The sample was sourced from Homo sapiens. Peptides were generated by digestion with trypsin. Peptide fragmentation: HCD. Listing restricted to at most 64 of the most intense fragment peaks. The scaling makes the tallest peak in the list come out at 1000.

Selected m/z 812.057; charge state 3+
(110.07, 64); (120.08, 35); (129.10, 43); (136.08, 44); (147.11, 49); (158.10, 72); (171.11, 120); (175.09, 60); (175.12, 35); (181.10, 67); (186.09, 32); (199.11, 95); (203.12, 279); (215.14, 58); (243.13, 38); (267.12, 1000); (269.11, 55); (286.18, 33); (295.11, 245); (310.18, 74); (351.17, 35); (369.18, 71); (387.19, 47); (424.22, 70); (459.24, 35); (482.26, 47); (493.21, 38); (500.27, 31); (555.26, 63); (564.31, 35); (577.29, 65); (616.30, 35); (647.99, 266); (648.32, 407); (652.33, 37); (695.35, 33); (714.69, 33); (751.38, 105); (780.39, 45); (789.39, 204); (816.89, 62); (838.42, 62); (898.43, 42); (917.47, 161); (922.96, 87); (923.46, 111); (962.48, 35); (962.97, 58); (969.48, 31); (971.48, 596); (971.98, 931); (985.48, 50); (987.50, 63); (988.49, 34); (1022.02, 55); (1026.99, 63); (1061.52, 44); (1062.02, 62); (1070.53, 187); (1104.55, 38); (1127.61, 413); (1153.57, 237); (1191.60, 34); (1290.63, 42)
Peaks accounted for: 147.11 (y(1)), 310.18 (y(2)), 424.22 (y(3)), 555.26 (y(4)), 751.38 (y(6)), 838.42 (y(7)), 985.48 (y(8)), 1153.57 (y(10)), 577.29 (y(10) 2+), 1290.63 (y(11)), 922.96 (y(16) 2+), 971.48 (y(17) 2+), 1022.02 (y(18) 2+), 1070.53 (y(19) 2+), 295.11 (b(2)), 493.21 (b(4)), 129.10 (y(1)-H2O), 962.48 (y(17)-H2O 2+), 962.97 (y(17)-NH3 2+), 1061.52 (y(19)-H2O 2+), 1062.02 (y(19)-NH3 2+), 267.12 (a(2)), 171.11 (int(PT-CO)), 181.10 (int(PT-H2O)), 199.11 (int(PT)), 215.14 (int(LE-CO)), 243.13 (int(LE)), 652.33 (int(PPSLEQ)), 110.07 (imm H), 120.08 (imm F), 136.08 (imm Y), 923.46 (y(16) 2+ isotope), 971.98 (y(17) 2+ isotope)
Peptide call: M(ox)FPTPPSLEQHPAFSPVMNYK 99%
Modifications: oxidation on M1; Matched intensity: 63%; Protein match: Mediator of RNA polymerase II transcription subunit 13-like (MED13L, Q71F56); Precursor neutral mass: 2433.149 Da; Residues the ladder does not order: M1-F2, P6-Q10, P12-A13, P16-V17